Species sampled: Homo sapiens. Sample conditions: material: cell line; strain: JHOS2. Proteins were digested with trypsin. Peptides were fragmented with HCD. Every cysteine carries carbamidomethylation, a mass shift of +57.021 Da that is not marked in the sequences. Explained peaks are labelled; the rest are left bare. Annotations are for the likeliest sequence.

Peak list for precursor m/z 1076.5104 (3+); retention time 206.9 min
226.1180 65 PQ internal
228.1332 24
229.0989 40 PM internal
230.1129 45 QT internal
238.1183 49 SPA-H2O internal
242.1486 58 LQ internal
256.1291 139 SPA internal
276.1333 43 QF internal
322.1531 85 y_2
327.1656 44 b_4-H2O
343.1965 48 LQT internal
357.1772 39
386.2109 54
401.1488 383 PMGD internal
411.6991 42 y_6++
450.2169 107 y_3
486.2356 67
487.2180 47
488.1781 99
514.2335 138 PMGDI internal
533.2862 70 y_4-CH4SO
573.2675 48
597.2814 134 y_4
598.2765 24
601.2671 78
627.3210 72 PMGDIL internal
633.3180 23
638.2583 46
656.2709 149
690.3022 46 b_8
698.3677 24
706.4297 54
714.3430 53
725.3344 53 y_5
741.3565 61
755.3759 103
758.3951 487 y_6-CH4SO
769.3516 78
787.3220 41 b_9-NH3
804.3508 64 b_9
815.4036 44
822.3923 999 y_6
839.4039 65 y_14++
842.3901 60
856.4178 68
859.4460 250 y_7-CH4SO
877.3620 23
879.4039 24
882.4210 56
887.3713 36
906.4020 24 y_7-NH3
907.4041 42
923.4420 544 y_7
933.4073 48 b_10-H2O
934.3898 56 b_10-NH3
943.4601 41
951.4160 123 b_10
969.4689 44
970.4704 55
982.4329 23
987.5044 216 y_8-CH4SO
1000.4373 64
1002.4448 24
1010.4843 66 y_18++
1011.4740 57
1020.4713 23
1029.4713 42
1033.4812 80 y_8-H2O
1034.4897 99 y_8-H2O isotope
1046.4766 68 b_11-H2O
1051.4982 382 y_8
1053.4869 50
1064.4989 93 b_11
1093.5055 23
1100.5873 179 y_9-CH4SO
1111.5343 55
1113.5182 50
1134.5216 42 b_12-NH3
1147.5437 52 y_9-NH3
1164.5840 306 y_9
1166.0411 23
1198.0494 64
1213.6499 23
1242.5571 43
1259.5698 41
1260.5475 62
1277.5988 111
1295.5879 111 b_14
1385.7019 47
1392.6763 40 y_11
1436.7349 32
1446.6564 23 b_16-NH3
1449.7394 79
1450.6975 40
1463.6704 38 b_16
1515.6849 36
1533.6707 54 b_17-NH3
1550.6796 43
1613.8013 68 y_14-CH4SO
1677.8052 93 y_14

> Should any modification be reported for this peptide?
Yes, it has oxidation on M30.

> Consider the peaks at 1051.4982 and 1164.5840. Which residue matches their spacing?
The residue mass of leucine or isoleucine (L/I) is 113.0841, which matches the gap of 113.0858.

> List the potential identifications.
VASSSSGNNFLSGSPASPMGDILQTPQFQM(+15.99)R
Estimated probability: 0.99
Runners-up: none found

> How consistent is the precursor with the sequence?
+2.2 ppm, based on a calculated m/z of 1076.5080.

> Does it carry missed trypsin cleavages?
None.

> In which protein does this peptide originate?
Nuclear mitotic apparatus protein 1 (NUMA1, Q14980), residues 187 to 217.